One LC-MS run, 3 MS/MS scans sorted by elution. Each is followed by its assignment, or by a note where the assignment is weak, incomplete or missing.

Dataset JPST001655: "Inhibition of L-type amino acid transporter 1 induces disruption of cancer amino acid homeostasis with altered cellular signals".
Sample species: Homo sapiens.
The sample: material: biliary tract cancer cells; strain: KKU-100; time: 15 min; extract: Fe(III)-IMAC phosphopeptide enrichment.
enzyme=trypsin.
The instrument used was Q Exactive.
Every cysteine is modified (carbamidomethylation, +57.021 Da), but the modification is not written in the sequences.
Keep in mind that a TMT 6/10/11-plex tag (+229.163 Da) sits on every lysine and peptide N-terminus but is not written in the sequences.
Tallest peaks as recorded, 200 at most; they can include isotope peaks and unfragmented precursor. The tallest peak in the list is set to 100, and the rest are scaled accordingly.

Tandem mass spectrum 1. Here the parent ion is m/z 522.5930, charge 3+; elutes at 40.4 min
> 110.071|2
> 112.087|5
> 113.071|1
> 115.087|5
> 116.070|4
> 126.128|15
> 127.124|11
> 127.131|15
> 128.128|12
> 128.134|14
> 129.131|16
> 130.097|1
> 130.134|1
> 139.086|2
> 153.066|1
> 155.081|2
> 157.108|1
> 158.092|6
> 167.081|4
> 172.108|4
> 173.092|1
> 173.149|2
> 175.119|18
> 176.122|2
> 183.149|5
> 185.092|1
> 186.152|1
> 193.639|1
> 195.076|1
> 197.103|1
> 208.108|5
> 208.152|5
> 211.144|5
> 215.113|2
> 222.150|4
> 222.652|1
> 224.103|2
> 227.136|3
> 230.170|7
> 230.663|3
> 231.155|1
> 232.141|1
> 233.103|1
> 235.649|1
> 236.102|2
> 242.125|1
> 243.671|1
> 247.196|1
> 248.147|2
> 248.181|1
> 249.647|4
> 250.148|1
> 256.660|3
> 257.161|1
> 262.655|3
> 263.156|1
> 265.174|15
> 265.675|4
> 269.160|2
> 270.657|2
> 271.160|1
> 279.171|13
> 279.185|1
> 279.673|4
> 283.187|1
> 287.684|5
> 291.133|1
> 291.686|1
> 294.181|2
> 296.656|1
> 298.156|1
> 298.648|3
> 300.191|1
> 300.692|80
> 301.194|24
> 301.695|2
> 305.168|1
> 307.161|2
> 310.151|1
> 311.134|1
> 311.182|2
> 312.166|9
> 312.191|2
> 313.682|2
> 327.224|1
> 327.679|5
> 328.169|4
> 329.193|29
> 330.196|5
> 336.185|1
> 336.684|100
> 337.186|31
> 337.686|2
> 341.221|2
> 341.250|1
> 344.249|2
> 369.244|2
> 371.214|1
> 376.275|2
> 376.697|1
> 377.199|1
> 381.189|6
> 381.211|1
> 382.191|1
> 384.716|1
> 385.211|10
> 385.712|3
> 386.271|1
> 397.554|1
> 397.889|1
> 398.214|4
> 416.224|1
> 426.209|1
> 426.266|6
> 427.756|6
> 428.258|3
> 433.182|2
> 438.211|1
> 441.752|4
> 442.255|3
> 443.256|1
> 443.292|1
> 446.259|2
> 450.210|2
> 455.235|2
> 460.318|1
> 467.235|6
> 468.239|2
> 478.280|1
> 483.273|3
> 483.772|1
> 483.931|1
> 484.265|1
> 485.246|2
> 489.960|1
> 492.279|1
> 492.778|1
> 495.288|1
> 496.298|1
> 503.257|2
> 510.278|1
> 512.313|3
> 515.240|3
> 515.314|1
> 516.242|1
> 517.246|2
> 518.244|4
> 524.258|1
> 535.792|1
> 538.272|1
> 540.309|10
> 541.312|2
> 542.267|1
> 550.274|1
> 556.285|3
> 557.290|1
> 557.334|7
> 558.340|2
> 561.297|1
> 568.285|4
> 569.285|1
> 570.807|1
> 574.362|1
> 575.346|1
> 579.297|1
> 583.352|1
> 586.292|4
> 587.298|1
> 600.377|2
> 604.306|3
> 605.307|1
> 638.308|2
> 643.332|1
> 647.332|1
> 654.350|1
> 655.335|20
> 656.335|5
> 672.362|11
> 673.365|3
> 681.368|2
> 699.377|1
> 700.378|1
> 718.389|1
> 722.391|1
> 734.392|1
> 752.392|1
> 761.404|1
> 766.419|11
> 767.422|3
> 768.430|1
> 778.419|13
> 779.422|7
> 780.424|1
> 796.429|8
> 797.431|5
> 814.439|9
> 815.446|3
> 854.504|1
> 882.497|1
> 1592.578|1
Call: RGNDPLT(+79.97)SSPGR
ID confidence: 65%
Other possibilities: RGNDPLTSS(+79.97)PGR (30%)
Assigned peaks (top candidate):
- y1, 175.119
- y2, 232.141
- y3, 329.193
- y4, 416.224
- y5, 503.257
- b1, 386.271
- b1^2+, 193.639
- b2, 443.292
- b2^2+, 222.150
- b3, 557.334
- b3^2+, 279.171
- b4, 672.362
- b4^2+, 336.684
- b5^2+, 385.211
- b6, 882.497
- b6^2+, 441.752
- y1-H2O, 157.108
- y1-NH3, 158.092
- y2-NH3, 215.113
- y3-H2O, 311.182
- y3-NH3, 312.166
- y4-H2O, 398.214
- y5-H2O, 485.246
- y6-H3PO4, 586.292
- y7-H3PO4, 699.377
- y8-H3PO4, 796.429
- b2-NH3, 426.266
- b3-NH3, 540.309
- b3-NH3^2+, 270.657
- b4-H2O, 654.350
- b4-NH3, 655.335
- b4-H2O^2+, 327.679
- b4-NH3^2+, 328.169
- b5-NH3, 752.392
- b5-NH3^2+, 376.697
- b7-H3PO4^2+, 483.273
- a6, 854.504
- internal PG, 155.081
- internal SP-H2O, 167.081
- internal PL-CO, 183.149
- internal SP, 185.092
- internal PL, 211.144
- R-NH3 immonium, 112.087
- cleaved tag, 230.170
- reporter, 126.128
- reporter, 127.124
- reporter, 127.131
- reporter, 128.128
- reporter, 128.134
- reporter, 129.131
- reporter, 130.134
- y1 M+1, 176.122
- b2^2+ M+1, 222.652
- b3-NH3^2+ M+1, 271.160
- b3^2+ M+1, 279.673
- y3 M+1, 330.196
- b4^2+ M+1, 337.186
- b4^2+ M+2, 337.686
- b5-NH3^2+ M+1, 377.199
- b5^2+ M+1, 385.712
- b6^2+ M+1, 442.255
- b7-H3PO4^2+ M+1, 483.772
- b3-NH3 M+1, 541.312
- b3 M+1, 558.340
- y6-H3PO4 M+1, 587.298
- b4-NH3 M+1, 656.335
- b4 M+1, 673.365
- y8-H3PO4 M+1, 797.431

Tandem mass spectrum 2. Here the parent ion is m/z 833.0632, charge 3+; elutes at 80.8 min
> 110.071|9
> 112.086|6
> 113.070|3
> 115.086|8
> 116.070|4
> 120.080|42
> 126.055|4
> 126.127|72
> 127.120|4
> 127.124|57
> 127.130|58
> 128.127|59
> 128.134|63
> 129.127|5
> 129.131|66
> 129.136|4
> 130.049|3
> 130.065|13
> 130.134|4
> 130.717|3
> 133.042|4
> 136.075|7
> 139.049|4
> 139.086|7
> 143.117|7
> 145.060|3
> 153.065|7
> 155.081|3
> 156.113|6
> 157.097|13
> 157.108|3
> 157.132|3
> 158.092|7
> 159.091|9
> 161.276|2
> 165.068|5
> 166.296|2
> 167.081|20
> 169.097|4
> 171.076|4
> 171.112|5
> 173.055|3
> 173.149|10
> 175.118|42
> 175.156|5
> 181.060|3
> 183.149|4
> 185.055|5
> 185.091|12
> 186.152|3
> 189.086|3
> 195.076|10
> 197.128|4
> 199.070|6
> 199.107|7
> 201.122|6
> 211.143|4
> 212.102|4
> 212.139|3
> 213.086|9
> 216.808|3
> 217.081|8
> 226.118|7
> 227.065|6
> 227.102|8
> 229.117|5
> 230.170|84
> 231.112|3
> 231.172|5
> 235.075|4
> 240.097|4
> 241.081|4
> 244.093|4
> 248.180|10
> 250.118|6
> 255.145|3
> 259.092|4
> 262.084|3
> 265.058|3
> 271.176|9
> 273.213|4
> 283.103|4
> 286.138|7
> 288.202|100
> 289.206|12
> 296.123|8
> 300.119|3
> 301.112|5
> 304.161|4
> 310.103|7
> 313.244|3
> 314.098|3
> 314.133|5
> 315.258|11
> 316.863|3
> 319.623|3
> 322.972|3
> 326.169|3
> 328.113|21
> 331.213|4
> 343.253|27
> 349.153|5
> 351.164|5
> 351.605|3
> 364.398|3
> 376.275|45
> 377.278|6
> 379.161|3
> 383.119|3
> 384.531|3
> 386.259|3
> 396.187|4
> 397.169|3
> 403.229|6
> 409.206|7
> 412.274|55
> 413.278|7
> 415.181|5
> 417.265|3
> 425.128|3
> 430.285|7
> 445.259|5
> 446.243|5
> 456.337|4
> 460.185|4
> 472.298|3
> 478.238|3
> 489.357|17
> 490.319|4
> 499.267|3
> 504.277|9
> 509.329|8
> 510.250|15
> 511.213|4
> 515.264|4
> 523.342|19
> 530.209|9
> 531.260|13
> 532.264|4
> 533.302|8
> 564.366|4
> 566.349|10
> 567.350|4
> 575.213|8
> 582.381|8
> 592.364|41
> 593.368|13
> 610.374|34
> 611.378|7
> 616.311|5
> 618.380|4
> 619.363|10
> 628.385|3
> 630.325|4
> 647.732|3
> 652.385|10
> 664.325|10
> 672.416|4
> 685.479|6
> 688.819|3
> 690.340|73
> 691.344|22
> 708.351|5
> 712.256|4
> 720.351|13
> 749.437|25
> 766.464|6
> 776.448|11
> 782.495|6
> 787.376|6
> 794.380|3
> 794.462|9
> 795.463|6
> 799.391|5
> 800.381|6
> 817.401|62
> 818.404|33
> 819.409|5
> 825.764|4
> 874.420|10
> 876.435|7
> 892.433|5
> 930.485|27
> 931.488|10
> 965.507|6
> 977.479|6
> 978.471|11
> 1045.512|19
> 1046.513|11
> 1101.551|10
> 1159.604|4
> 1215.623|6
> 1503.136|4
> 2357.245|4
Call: LS(+79.97)PTPSM(+15.99)QDGLDLPSETDLR
ID confidence: 99%
PTMs: phosphorylation on S2 and oxidation on M7
Precursor error: +0.8 ppm
Backbone bonds with an ion: 13 of 19
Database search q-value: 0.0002
Assigned peaks:
- y1, 175.118
- y2, 288.202
- y3, 403.229
- y4, 504.277
- y6, 720.351
- y7, 817.401
- y7^2+, 409.206
- y8, 930.485
- y9, 1045.512
- y11, 1215.623
- b1, 343.253
- b2, 510.250
- b4, 708.351
- b6, 892.433
- y1-H2O, 157.108
- y1-NH3, 158.092
- y2-NH3, 271.176
- y7-H2O, 799.391
- y7-NH3, 800.381
- b2-H3PO4, 412.274
- b3-H3PO4, 509.329
- b4-H3PO4, 610.374
- b4-H2O, 690.340
- b6-H3PO4, 794.462
- b6-H2O, 874.420
- a1, 315.258
- internal GL-CO, 143.117
- internal DG-CO, 145.060
- internal PS-CO, 157.097
- internal PS-H2O, 167.081
- internal GL, 171.112
- internal DG, 173.055
- internal LP-CO, 183.149
- internal PS, 185.091
- internal SE-CO, 189.086
- internal SE-H2O, 199.070
- internal PT, 199.107
- internal LD-CO, 201.122
- internal LP, 211.143
- internal SE, 217.081
- internal LD, 229.117
- internal SM(+15.99), 235.075
- internal QD, 244.093
- internal S(+79.97)P, 265.058
- internal TPS, 286.138
- internal PSE-H2O, 296.123
- internal QDG, 301.112
- internal PSE, 314.133
- internal DLP, 326.169
- internal PSET, 415.181
- internal PSM(+15.99)Q, 460.185
- internal PSETD, 530.209
- internal PSM(+15.99)QD, 575.213
- R-NH3 immonium, 112.086
- cleaved tag, 230.170
- reporter, 126.127
- reporter, 127.120
- reporter, 127.124
- reporter, 127.130
- reporter, 128.127
- reporter, 128.134
- reporter, 129.127
- reporter, 129.131
- reporter, 129.136
- reporter, 130.134
- cleaved tag M+1, 231.172
- y2 M+1, 289.206
- b2-H3PO4 M+1, 413.278
- b4-H3PO4 M+1, 611.378
- b4-H2O M+1, 691.344
- b6-H3PO4 M+1, 795.463
- y7 M+1, 818.404
- y7 M+2, 819.409
- y8 M+1, 931.488
- y9 M+1, 1046.513

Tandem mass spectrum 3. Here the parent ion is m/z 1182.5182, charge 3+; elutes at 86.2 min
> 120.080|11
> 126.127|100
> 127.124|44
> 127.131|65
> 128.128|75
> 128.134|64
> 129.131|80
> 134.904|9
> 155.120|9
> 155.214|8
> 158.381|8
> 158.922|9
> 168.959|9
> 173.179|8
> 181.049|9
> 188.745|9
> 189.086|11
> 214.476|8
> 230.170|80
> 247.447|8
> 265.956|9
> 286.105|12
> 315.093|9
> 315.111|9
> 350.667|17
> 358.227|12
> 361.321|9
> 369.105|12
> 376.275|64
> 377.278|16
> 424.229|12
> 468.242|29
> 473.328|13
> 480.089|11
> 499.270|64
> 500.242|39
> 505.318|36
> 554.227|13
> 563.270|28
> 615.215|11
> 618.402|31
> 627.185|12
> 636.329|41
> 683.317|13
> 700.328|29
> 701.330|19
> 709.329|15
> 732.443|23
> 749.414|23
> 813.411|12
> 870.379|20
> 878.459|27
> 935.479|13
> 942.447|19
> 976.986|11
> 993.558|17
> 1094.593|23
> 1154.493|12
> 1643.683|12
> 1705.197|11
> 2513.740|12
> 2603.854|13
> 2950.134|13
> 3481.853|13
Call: M(+15.99)ADHLEGLSS(+79.97)DDEETS(+79.97)TDITNFNLEK
ID confidence: 10%
Other possibilities: M(+15.99)ADHLEGLSS(+79.97)DDEETST(+79.97)DITNFNLEK (10%); M(+15.99)ADHLEGLS(+79.97)S(+79.97)DDEETSTDITNFNLEK (10%); M(+15.99)ADHLEGLSSDDEETS(+79.97)T(+79.97)DITNFNLEK (10%)
Assigned peaks (top candidate):
- y1, 376.275
- y2, 505.318
- y3, 618.402
- y4, 732.443
- y6, 993.558
- y7, 1094.593
- b3, 563.270
- b4, 700.328
- b4^2+, 350.667
- b5, 813.411
- b6, 942.447
- b7^2+, 500.242
- b3-CH4SO, 499.270
- b4-CH4SO, 636.329
- b5-CH4SO, 749.414
- b6-CH4SO, 878.459
- b7-CH4SO, 935.479
- F immonium, 120.080
- cleaved tag, 230.170
- reporter, 126.127
- reporter, 127.124
- reporter, 127.131
- reporter, 128.128
- reporter, 128.134
- reporter, 129.131
- y1 M+1, 377.278
- b4 M+1, 701.330